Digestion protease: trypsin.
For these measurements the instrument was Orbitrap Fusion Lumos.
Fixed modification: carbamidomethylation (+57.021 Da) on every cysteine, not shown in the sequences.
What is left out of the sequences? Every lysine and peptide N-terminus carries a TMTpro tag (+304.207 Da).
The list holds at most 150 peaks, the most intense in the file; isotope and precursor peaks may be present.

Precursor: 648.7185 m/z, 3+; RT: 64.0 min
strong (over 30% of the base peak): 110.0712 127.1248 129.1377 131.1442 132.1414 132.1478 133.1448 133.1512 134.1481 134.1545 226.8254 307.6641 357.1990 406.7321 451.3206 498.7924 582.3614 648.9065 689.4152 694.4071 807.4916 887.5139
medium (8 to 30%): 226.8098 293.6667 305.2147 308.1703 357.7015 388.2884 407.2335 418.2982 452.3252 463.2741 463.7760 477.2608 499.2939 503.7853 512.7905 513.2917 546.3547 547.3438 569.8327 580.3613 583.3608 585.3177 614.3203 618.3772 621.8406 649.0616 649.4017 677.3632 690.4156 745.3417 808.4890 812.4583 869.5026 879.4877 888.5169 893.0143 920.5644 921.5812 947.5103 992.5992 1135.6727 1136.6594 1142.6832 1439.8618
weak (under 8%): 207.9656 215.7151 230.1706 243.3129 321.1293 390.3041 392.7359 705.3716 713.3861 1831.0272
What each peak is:
131.1442,tag reporter
133.1448,tag reporter
451.3206,y1
132.1414,tag reporter
689.4152,b4
110.0712,imm H
132.1478,tag reporter
134.1481,tag reporter
133.1512,tag reporter
134.1545,tag reporter
129.1377,tag reporter
887.5139,b6
694.4071,y3
127.1248,tag reporter
807.4916,y4
512.7905,b7 2+
503.7853,b7-H2O 2+
618.3772,b3
418.2982,b1
305.2147,cleaved tag
888.5169,b6 M+1
580.3613,y2
869.5026,b6-H2O
808.4890,y4 M+1
452.3252,y1 M+1
513.2917,b7 2+ M+1
920.5644,y5
690.4156,b4 M+1
547.3438,b2
390.3041,a1
Putative peptide: IEAAPTHLLNEK, 99%
Molecular formula: C75[13C]14H148N18[15N]4O25
Calculated monoisotopic mass: 1943.1337 Da
Mass error: -0.0 ppm
Explained intensity: 55%
Order not fixed by the main ion series: P5-T6